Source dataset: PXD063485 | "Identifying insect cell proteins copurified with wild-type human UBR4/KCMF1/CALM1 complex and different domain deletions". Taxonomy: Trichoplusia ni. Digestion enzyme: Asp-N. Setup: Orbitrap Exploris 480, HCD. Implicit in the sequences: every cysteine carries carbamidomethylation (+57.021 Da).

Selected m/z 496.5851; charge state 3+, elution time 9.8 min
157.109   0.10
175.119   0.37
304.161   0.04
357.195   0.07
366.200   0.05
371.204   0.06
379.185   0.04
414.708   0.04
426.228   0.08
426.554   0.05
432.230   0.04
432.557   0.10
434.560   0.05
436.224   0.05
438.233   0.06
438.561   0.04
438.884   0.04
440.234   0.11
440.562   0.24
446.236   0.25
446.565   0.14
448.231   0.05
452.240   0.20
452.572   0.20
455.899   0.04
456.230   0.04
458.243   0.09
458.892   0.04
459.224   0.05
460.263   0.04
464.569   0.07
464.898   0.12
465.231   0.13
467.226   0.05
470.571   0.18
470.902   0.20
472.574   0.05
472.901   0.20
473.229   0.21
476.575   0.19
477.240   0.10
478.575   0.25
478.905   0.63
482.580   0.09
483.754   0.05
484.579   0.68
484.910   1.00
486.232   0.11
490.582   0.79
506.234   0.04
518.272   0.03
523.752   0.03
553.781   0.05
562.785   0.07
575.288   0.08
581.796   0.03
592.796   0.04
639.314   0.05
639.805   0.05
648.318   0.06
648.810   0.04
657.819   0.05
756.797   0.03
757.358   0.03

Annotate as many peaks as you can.
y1 at 175.119, y2 at 304.161, y3 at 460.263, y4 at 575.288, y5^2 at 366.200, y10^3 at 458.243, b3 at 371.204, b4 at 486.232, b6 at 757.358, b6^2 at 379.185, b9^2 at 592.796, y1-H2O at 157.109, y5-H2O^2 at 357.195, y6-H2O^2 at 414.708, b7-H2O^2 at 448.231, b8-NH3^2 at 506.234, b10-H2O^2 at 648.318, b10-NH3^2 at 648.810, precursor-H2O^3 at 490.582

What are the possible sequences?
DVRDRDRDRER (confidence 99%)